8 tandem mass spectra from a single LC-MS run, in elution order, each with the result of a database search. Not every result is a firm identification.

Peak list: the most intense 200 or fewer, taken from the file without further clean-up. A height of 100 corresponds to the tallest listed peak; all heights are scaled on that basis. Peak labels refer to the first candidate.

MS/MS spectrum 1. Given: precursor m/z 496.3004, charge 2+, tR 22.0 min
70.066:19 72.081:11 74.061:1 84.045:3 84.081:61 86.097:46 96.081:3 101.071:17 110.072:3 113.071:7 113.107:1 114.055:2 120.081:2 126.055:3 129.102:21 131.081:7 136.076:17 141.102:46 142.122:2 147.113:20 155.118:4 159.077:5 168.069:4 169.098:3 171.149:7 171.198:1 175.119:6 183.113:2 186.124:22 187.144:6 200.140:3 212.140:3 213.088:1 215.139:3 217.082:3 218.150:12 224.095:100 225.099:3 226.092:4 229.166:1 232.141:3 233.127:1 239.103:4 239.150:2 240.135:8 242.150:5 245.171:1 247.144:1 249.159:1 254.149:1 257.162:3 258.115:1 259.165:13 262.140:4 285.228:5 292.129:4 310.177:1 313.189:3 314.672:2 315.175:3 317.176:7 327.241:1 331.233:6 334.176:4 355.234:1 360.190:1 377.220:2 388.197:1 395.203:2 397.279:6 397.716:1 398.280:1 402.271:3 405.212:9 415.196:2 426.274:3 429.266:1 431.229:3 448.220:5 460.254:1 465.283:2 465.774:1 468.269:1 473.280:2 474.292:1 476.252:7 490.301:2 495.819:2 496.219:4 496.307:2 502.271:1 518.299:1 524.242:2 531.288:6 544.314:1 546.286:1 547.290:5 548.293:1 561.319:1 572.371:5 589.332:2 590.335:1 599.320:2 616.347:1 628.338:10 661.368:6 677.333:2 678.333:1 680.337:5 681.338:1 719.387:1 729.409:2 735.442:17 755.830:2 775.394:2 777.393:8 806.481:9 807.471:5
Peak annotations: {"147.113": "y1 +K", "218.150": "y2 +A", "331.233": "y3 +L", "402.271": "y4 +A", "572.371": "y6 +GL", "735.442": "y7 +Y", "806.481": "y8 +A", "186.124": "b1 +(+57.02)-K", "257.162": "b2 +A", "661.368": "b6", "129.102": "y1-H2O", "200.140": "y2-H2O", "239.150": "b2-H2O", "240.135": "b2-NH3", "229.166": "a2", "242.150": "int GLA", "292.129": "int AYG", "334.176": "int YGL", "355.234": "int GLAL", "405.212": "int AYGL", "84.081": "K-NH3 immonium", "86.097": "L/I immonium", "136.076": "Y immonium"}
Likeliest peptide: (+57.02)-KAYGLALAK
Reliability: medium, 80%
Alternatives: K(+57.02)AYGLALAK (very low, 10%)

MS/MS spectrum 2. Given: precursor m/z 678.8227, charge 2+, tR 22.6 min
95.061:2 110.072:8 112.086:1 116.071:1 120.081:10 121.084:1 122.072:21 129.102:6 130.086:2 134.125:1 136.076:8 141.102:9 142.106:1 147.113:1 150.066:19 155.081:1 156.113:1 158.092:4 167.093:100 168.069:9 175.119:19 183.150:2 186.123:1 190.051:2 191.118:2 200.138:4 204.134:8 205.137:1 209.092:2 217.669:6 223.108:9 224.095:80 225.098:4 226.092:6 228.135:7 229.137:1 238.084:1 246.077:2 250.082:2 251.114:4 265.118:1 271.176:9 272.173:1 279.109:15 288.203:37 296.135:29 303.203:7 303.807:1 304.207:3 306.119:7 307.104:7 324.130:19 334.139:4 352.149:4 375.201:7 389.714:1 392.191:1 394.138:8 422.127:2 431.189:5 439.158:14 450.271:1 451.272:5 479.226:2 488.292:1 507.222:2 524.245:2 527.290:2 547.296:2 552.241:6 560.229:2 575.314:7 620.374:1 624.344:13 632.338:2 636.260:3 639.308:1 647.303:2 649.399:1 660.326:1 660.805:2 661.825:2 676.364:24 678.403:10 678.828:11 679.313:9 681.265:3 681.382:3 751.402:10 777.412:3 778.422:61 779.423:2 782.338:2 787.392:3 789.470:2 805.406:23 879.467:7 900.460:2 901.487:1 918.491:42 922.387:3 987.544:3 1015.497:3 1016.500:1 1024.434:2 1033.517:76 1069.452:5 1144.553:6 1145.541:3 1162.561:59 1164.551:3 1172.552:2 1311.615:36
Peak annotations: {"175.119": "y1 +R", "288.203": "y2 +L", "575.314": "y5 +SAE", "676.364": "y6 +T", "805.406": "y7 +E", "918.491": "y8 +L", "1033.517": "y9 +D", "1162.561": "y10 +E", "324.130": "b2 +(+57.02)-HE", "439.158": "b3 +D", "552.241": "b4 +L", "782.338": "b6 +ET", "1069.452": "b9 +SAE", "158.092": "y1-NH3", "271.176": "y2-NH3", "787.392": "y7-H2O", "1015.497": "y9-H2O", "1144.553": "y10-H2O", "1145.541": "y10-NH3", "306.119": "b2-H2O", "922.387": "b8-H2O", "167.093": "a1", "296.135": "a2", "524.245": "a4", "678.828": "p++", "110.072": "H immonium", "112.086": "R-NH3 immonium", "1016.500": "y9-H2O isotope"}
Likeliest peptide: (+57.02)-HEDLETSAELR
Reliability: low, 60%
Alternatives: H(+57.02)EDLETSAELR (very low, 30%)

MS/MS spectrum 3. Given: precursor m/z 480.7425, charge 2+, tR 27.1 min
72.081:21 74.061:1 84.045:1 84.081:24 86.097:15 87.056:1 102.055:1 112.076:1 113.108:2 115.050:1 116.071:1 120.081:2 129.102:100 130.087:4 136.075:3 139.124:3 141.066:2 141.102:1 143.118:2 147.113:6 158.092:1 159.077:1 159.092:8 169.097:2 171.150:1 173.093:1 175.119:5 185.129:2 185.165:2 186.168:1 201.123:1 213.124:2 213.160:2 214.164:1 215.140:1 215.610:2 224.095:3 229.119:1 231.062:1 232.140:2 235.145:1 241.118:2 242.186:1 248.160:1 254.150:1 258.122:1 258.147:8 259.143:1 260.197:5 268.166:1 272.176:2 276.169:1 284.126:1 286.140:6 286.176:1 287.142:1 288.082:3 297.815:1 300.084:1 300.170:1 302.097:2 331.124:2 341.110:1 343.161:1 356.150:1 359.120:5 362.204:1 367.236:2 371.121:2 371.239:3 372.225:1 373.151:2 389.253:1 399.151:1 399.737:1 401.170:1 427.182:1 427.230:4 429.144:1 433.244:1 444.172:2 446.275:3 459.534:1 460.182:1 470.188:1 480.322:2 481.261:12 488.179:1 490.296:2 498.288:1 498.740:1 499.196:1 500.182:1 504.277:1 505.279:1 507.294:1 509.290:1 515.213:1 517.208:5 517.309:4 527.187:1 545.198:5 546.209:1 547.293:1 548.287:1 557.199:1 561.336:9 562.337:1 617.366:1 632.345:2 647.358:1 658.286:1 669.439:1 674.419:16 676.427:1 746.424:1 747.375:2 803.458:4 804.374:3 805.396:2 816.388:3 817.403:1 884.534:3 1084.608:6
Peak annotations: {"147.113": "y1 +K", "260.197": "y2 +I", "446.275": "y3 +W", "517.309": "y4 +A", "632.345": "y5 +D", "747.375": "y6 +D", "804.374": "y7 +G", "444.172": "b4", "515.213": "b5 +A", "130.087": "y1-NH3", "242.186": "y2-H2O", "129.102": "a1", "231.062": "int DD", "258.122": "int AW", "272.176": "int WI-CO", "288.082": "int GDD", "300.170": "int WI", "302.097": "int DDA", "359.120": "int GDDA", "373.151": "int DAW", "488.179": "int DDAW", "72.081": "V immonium", "84.081": "K-NH3 immonium", "86.097": "L/I immonium", "159.092": "W immonium"}
Likeliest peptide: (+57.02)-VGDDAWIK
Reliability: medium, 75%
Alternatives: something else (very low, 25%)

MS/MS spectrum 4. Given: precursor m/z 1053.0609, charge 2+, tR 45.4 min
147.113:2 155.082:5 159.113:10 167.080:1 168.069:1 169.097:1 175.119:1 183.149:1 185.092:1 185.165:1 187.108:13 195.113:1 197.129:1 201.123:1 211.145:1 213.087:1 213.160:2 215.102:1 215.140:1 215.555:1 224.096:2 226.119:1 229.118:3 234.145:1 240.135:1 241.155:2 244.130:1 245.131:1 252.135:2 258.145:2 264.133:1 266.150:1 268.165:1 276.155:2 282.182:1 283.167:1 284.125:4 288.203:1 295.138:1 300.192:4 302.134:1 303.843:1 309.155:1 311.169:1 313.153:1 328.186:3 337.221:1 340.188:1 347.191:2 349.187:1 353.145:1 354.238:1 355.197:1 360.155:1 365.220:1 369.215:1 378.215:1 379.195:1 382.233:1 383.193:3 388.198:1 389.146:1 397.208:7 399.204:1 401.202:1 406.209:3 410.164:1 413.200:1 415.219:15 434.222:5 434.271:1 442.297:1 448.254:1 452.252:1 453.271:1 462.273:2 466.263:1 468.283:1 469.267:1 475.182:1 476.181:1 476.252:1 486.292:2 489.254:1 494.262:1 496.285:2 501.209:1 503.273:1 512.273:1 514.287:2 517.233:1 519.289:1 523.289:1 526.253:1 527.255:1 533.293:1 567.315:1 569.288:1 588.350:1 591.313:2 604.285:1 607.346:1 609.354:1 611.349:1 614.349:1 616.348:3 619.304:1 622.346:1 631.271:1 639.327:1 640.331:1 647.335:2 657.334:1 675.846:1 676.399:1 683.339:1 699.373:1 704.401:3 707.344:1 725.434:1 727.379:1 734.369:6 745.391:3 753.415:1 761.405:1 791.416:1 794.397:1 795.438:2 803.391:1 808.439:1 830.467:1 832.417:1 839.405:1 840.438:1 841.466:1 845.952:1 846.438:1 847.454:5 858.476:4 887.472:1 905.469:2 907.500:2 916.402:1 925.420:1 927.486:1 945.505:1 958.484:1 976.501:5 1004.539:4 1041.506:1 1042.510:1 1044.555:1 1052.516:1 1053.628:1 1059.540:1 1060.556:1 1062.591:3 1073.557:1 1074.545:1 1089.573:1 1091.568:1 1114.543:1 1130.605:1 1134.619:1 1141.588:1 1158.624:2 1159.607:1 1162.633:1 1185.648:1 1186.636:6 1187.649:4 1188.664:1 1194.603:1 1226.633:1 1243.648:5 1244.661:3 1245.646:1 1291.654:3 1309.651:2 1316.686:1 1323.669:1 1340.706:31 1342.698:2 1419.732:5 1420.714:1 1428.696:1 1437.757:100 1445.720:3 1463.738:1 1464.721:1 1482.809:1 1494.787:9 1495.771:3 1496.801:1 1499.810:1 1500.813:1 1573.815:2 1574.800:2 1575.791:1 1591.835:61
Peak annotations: {"147.113": "y1 +K", "276.155": "y2 +E", "347.191": "y3 +A", "434.222": "y4 +S", "533.293": "y5 +V", "647.335": "y6 +N", "734.369": "y7 +S", "847.454": "y8 +I", "976.501": "y9 +E", "1089.573": "y10 +I", "1186.636": "y11 +P", "1243.648": "y12 +G", "1340.706": "y13 +P", "1437.757": "y14 +P", "1494.787": "y15 +G", "1591.835": "y16 +P", "845.952": "y17++ +V", "187.108": "b2 +SV", "300.192": "b3 +L", "415.219": "b4 +D", "514.287": "b5 +V", "258.145": "y2-H2O", "958.484": "y9-H2O", "1226.633": "y12-NH3", "1323.669": "y13-NH3", "1573.815": "y16-H2O", "1574.800": "y16-NH3", "169.097": "b2-H2O", "282.182": "b3-H2O", "397.208": "b4-H2O", "159.113": "a2", "486.292": "a5", "1044.555": "p-NH3++", "155.082": "int PG", "183.149": "int PI-CO", "185.165": "int VL-CO", "195.113": "int PP", "197.129": "int VP", "201.123": "int IS", "211.145": "int PI", "213.160": "int VL", "215.102": "int DV", "229.118": "int LD", "252.135": "int PGP", "268.165": "int GPI", "309.155": "int GPPG", "328.186": "int VLD", "340.188": "int PIE", "349.187": "int PGPP", "365.220": "int PGPI", "406.209": "int PGPPG", "453.271": "int PIEI", "462.273": "int PPGPI", "494.262": "int PGPIE", "591.313": "int PPGPIE", "607.346": "int PGPIEI", "1187.649": "y11 isotope", "1244.661": "y12 isotope", "1575.791": "y16-NH3 isotope"}
Likeliest peptide: SVLDVPGPPGPIEISNVSAEK
Reliability: high, 99%
Alternatives: nothing close
Chemical formula: C93H153N23O32; Backbone bonds with an ion: 19 of 20

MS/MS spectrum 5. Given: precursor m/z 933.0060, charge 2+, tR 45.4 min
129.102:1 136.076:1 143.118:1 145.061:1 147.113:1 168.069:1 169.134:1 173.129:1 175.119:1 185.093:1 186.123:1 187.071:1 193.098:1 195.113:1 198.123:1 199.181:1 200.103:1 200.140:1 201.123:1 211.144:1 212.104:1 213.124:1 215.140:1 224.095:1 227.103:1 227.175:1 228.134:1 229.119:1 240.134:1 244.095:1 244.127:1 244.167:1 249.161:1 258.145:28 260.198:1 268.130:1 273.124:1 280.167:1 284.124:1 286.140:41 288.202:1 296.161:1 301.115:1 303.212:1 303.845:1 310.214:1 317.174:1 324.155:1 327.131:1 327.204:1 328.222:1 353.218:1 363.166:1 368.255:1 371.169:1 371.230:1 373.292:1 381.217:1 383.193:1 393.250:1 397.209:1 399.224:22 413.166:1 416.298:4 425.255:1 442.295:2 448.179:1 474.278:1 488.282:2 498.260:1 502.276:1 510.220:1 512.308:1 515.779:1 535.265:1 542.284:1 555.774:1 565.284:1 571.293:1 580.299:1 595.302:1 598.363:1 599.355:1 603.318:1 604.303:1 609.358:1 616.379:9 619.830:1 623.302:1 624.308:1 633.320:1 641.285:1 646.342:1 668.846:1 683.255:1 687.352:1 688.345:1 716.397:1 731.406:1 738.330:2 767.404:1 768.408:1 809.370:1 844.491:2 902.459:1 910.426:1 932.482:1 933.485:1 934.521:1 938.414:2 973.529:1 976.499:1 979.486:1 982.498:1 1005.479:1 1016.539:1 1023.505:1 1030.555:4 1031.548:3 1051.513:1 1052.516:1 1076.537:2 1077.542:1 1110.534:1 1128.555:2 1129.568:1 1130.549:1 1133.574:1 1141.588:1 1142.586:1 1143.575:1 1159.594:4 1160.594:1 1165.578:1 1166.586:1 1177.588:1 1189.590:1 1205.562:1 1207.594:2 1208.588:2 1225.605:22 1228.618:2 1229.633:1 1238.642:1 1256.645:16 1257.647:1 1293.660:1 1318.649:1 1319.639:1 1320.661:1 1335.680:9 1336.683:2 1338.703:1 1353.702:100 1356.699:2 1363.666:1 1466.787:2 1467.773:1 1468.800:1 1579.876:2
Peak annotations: {"147.113": "y1 +K", "303.212": "y2 +R", "416.298": "y3 +L", "616.379": "y5 +AE", "731.406": "y6 +D", "844.491": "y7 +L", "973.529": "y8 +E", "1030.555": "y9 +G", "515.779": "y9++", "1159.594": "y10 +E", "580.299": "y10++", "1256.645": "y11 +P", "1353.702": "y12 +P", "1466.787": "y13 +I", "1579.876": "y14 +L", "286.140": "b2 +(+57.02)-DI", "399.224": "b3 +L", "512.308": "b4 +I", "609.358": "b5 +P", "1320.661": "b12", "129.102": "y1-H2O", "598.363": "y5-H2O", "599.355": "y5-NH3", "1141.588": "y10-H2O", "571.293": "y10-H2O++", "1238.642": "y11-H2O", "1335.680": "y12-H2O", "668.846": "y12-NH3++", "268.130": "b2-H2O", "381.217": "b3-H2O", "145.061": "a1", "258.145": "a2", "371.230": "a3", "187.071": "int EG", "195.113": "int PP", "199.181": "int IL-CO", "201.123": "int LD-CO", "211.144": "int IP", "227.103": "int PE", "227.175": "int IL", "229.119": "int LD", "284.124": "int PEG", "324.155": "int PPE", "413.166": "int PEGE", "510.220": "int PPEGE", "623.302": "int PPEGEL", "624.308": "int PPEGEL isotope", "1142.586": "y10-H2O isotope", "1160.594": "y10 isotope", "1257.647": "y11 isotope", "1336.683": "y12-H2O isotope"}
Likeliest peptide: (+57.02)-DILIPPEGELDAELRK
Reliability: medium, 70%
Alternatives: something else (very low, 30%)

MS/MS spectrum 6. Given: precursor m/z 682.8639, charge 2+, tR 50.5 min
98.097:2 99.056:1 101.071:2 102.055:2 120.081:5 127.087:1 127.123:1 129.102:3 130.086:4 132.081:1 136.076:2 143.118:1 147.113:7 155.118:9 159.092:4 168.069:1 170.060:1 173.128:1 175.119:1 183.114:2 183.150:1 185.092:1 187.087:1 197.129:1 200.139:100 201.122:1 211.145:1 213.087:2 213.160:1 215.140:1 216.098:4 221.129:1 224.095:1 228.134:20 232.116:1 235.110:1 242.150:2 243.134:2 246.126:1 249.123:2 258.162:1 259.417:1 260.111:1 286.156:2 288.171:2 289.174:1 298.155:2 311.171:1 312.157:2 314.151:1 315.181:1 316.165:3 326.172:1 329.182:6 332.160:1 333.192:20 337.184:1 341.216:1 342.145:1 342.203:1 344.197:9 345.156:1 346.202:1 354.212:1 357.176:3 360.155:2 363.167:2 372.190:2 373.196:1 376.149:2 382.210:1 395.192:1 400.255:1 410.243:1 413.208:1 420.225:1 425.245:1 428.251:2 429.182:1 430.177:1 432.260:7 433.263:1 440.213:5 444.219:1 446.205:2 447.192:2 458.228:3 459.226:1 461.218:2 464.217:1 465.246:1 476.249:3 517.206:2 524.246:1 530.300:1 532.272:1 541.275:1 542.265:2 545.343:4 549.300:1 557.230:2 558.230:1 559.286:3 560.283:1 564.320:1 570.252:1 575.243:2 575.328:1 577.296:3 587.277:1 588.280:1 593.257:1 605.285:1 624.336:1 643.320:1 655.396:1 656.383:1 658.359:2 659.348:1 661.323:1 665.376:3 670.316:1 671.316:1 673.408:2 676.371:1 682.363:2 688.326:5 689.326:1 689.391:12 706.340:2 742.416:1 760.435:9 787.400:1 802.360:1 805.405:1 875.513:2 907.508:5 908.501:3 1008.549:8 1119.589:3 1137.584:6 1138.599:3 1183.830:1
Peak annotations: {"147.113": "y1 +K", "333.192": "y2 +W", "432.260": "y3 +V", "545.343": "y4 +L", "673.408": "y5 +Q", "760.435": "y6 +S", "907.508": "y7 +F", "1008.549": "y8 +T", "1137.584": "y9 +E", "228.134": "b2 +(+57.02)-GL", "357.176": "b3 +E", "458.228": "b4 +T", "605.285": "b5 +F", "129.102": "y1-H2O", "130.086": "y1-NH3", "315.181": "y2-H2O", "316.165": "y2-NH3", "656.383": "y5-NH3", "742.416": "y6-H2O", "1119.589": "y9-H2O", "440.213": "b4-H2O", "587.277": "b5-H2O", "200.139": "a2", "329.182": "a3", "577.296": "a5", "213.160": "int LV", "215.140": "int LE-CO", "216.098": "int SQ", "221.129": "int TF-CO", "235.110": "int FS", "242.150": "int QL", "243.134": "int LE", "249.123": "int TF", "258.162": "int VW-CO", "286.156": "int VW", "341.216": "int QLV", "345.156": "int FSQ-H2O", "363.167": "int FSQ", "428.251": "int SQLV", "464.217": "int TFSQ", "476.249": "int FSQL", "101.071": "Q immonium", "102.055": "E immonium", "120.081": "F immonium", "159.092": "W immonium", "433.263": "y3 isotope", "588.280": "b5-H2O isotope"}
Likeliest peptide: (+57.02)-GLETFSQLVWK
Reliability: medium, 70%
Alternatives: something else (very low, 30%)

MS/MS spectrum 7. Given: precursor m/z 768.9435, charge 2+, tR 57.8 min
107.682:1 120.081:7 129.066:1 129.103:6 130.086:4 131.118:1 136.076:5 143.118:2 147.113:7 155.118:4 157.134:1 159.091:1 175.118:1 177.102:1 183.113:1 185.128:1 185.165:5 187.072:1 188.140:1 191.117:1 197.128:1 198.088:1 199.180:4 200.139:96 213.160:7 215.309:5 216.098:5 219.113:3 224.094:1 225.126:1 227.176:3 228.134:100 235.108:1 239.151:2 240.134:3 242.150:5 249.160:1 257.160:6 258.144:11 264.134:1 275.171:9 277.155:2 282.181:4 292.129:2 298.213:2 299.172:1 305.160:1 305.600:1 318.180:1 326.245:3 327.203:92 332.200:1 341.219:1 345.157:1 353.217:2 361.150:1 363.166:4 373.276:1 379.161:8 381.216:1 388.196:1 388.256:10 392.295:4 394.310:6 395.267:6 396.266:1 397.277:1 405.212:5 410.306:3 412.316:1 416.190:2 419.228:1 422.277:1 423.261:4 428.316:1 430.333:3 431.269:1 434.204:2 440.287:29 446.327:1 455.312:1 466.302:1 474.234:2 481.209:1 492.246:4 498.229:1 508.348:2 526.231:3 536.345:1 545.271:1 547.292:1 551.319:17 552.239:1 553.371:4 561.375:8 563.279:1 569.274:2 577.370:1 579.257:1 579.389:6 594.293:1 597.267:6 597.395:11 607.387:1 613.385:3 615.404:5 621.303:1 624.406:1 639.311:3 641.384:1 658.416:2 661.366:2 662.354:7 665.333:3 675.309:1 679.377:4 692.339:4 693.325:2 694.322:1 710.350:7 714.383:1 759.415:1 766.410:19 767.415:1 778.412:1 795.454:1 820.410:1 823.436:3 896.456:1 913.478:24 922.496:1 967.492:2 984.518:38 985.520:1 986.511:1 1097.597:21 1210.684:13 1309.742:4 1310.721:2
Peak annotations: {"147.113": "y1 +K", "275.171": "y2 +Q", "388.256": "y3 +L", "551.319": "y4 +Y", "679.377": "y5 +Q", "766.410": "y6 +S", "913.478": "y7 +F", "984.518": "y8 +A", "1097.597": "y9 +I", "1210.684": "y10 +L", "1309.742": "y11 +V", "228.134": "b2 +(+57.02)-GL", "327.203": "b3 +V", "440.287": "b4 +L", "553.371": "b5 +I", "624.406": "b6 +A", "129.103": "y1-H2O", "130.086": "y1-NH3", "257.160": "y2-H2O", "258.144": "y2-NH3", "662.354": "y5-NH3", "896.456": "y7-NH3", "967.492": "y8-NH3", "422.277": "b4-H2O", "200.139": "a2", "157.134": "int IA-CO", "185.128": "int IA", "185.165": "int LV-CO", "191.117": "int AF-CO", "198.088": "int SQ-H2O", "199.180": "int LI-CO", "213.160": "int LV", "216.098": "int SQ", "219.113": "int AF", "227.176": "int LI", "235.108": "int FS", "242.150": "int LQ", "249.160": "int YL-CO", "264.134": "int QY-CO", "277.155": "int YL", "292.129": "int QY", "298.213": "int LIA", "326.245": "int LVL", "332.200": "int IAF", "345.157": "int FSQ-H2O", "361.150": "int SQY-H2O", "363.166": "int FSQ", "379.161": "int SQY", "405.212": "int QYL", "419.228": "int IAFS", "434.204": "int AFSQ", "492.246": "int SQYL", "526.231": "int FSQY", "120.081": "F immonium", "136.076": "Y immonium", "767.415": "y6 isotope", "985.520": "y8 isotope"}
Likeliest peptide: (+57.02)-GLVLIAFSQYLQK
Reliability: medium, 65%
Alternatives: something else (very low, 35%)

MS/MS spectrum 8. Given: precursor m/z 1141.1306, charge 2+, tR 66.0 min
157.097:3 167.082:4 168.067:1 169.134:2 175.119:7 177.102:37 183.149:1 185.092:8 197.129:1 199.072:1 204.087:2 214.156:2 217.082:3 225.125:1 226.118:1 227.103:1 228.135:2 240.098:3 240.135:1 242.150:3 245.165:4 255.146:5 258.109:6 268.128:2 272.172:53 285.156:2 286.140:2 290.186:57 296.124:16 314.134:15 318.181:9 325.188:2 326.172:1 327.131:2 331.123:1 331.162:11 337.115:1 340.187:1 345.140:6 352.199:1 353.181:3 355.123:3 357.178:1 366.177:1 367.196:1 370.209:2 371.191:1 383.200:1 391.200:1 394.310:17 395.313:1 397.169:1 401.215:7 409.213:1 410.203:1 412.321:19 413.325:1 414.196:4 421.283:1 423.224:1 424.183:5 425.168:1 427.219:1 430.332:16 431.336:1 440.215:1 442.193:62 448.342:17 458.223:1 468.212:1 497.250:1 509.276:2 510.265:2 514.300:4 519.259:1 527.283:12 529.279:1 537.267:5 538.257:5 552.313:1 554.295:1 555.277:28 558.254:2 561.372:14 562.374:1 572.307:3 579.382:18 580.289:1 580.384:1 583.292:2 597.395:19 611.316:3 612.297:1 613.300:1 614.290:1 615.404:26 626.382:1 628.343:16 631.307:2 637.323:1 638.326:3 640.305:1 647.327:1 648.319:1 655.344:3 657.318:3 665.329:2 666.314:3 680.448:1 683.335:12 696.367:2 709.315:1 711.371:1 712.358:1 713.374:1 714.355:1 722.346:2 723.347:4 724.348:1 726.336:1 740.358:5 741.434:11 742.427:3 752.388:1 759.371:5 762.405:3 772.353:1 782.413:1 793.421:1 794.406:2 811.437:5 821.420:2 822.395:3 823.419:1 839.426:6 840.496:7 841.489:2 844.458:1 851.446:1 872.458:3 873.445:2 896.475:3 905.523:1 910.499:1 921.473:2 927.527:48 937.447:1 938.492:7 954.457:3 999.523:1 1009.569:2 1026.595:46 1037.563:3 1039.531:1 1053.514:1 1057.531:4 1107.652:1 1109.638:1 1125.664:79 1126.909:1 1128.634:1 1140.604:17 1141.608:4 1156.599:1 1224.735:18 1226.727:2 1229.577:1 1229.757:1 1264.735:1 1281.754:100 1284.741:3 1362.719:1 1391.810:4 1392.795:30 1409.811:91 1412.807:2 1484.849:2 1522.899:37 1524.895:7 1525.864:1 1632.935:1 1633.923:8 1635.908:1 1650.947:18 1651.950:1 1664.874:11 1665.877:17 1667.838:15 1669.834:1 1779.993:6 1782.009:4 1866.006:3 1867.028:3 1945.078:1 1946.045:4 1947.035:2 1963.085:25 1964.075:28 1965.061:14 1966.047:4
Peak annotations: {"175.119": "y1 +R", "272.172": "y2 +P", "401.215": "y3 +E", "514.300": "y4 +L", "628.343": "y5 +N", "741.434": "y6 +I", "840.496": "y7 +V", "927.527": "y8 +S", "1026.595": "y9 +V", "1125.664": "y10 +V", "1224.735": "y11 +V", "1281.754": "y12 +G", "1409.811": "y13 +Q", "1522.899": "y14 +I", "1650.947": "y15 +Q", "1779.993": "y16 +E", "318.181": "b2 +(+57.02)-FL", "631.307": "b5 +PSE", "759.371": "b6 +Q", "872.458": "b7 +I", "1057.531": "b9 +QG", "1156.599": "b10 +V", "255.146": "y2-NH3", "383.200": "y3-H2O", "611.316": "y5-NH3", "910.499": "y8-NH3", "1009.569": "y9-NH3", "1107.652": "y10-H2O", "1264.735": "y12-NH3", "1391.810": "y13-H2O", "1392.795": "y13-NH3", "1632.935": "y15-H2O", "1633.923": "y15-NH3", "1039.531": "b9-H2O", "1635.908": "b15-H2O", "177.102": "a1", "290.186": "a2", "844.458": "a7", "157.097": "int GV", "167.082": "int PS-H2O", "185.092": "int PS", "199.072": "int SE-H2O", "214.156": "int QI-CO", "217.082": "int SE", "227.103": "int EP", "228.135": "int IN", "240.098": "int EQ-H2O", "242.150": "int QI", "258.109": "int EQ", "285.156": "int QGV", "296.124": "int PSE-H2O", "314.134": "int PSE", "327.131": "int SEQ-H2O", "340.187": "int LEP", "345.140": "int SEQ", "353.181": "int EQI-H2O", "357.178": "int NLE", "370.209": "int QIQ", "371.191": "int EQI", "427.219": "int LPSE", "442.193": "int PSEQ", "458.223": "int SEQI", "555.277": "int PSEQI", "683.335": "int PSEQIQ", "1651.950": "y15 isotope"}
Likeliest peptide: (+57.02)-FLPSEQIQGVVVSVINLEPR
Reliability: medium, 75%
Alternatives: something else (very low, 25%)

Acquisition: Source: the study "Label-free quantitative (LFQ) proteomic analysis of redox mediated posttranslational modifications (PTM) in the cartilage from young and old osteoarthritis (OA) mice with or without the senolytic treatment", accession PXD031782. Organism(s): Mus musculus. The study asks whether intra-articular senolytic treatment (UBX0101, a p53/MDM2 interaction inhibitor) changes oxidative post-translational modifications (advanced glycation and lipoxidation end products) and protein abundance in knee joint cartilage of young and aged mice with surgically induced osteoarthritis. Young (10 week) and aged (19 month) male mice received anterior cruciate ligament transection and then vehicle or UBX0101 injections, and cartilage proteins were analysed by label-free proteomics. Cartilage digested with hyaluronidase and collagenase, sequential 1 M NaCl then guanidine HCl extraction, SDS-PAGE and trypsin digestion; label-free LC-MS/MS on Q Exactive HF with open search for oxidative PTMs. Sample details: strain: C57BL/6; material: knee joint cartilage; health: osteoarthritis (anterior cruciate ligament transection). Protein digestion was performed with trypsin. Mass spectrometer used: Q Exactive HF.